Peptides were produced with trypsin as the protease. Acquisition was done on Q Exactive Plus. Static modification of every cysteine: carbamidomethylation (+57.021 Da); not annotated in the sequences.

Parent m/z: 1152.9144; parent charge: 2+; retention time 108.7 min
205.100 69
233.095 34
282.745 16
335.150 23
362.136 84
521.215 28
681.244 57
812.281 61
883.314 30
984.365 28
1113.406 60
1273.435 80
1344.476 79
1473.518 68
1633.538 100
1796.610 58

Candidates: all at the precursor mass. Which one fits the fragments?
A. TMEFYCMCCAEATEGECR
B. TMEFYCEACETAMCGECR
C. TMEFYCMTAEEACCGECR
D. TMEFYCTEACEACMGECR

Option B.

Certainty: near certain, 99%
Fragment matches: [(205.100, "a2"), (233.095, "b2"), (335.150, "y2"), (362.136, "b3"), (521.215, "y4"), (681.244, "y5"), (812.281, "y6"), (883.314, "y7"), (984.365, "y8"), (1113.406, "y9"), (1273.435, "y10"), (1344.476, "y11"), (1473.518, "y12"), (1633.538, "y13"), (1796.610, "y14")]